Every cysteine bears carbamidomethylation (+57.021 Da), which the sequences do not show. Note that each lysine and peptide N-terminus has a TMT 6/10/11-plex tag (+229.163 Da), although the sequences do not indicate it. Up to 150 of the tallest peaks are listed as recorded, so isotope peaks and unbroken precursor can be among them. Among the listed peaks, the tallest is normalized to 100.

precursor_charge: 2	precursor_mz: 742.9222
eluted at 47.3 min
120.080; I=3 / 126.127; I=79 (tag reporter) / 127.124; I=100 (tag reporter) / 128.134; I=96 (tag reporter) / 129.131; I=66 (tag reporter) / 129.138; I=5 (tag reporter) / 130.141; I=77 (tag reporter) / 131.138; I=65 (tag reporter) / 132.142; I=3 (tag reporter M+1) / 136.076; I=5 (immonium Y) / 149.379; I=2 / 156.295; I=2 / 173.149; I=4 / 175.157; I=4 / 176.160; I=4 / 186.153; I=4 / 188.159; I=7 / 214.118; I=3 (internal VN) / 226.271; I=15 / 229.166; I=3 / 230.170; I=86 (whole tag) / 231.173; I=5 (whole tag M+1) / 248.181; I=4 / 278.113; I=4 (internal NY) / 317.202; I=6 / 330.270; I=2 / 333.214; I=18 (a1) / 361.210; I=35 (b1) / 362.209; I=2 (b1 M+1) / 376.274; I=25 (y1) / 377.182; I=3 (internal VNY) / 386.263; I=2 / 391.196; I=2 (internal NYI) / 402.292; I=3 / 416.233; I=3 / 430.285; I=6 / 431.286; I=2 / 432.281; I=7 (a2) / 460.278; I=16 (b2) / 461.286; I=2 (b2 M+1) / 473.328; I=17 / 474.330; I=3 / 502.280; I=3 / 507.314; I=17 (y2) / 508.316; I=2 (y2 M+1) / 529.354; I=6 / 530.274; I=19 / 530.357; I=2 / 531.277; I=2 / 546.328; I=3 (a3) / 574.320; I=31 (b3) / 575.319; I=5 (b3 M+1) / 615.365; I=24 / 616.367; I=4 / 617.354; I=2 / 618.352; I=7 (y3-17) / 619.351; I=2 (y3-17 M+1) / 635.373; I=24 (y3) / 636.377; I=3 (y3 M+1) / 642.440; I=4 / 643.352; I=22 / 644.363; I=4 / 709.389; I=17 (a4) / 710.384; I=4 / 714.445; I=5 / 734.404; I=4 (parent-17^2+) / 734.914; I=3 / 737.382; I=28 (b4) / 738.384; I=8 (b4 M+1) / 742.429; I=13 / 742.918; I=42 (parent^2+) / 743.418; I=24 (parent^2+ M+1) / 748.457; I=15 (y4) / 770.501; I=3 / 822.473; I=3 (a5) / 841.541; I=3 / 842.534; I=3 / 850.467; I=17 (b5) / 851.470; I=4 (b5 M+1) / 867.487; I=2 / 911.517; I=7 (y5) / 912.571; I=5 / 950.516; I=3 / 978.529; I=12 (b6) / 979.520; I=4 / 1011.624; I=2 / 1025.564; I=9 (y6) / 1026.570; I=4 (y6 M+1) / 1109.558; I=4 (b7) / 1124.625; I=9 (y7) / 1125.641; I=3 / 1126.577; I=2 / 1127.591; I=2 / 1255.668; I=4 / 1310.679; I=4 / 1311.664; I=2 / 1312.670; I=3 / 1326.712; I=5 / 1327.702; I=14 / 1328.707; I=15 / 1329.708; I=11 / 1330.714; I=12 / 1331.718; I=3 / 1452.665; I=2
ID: MVNYIQMK
Confidence in the match: 99%
Chemical formula: C61[13C]8H115N13[15N]2O16S2; Matched intensity: 76%; Backbone bonds with an ion: 7 of 7; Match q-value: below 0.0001; Taxon: Homo sapiens; Neutral mass: 1483.830 Da; Order not shown by the fragments: none

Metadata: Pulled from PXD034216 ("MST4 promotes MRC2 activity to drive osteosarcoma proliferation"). The specimen is from Homo sapiens. The digestion used trypsin. The instrument was Orbitrap Fusion, and the fragmentation method was HCD.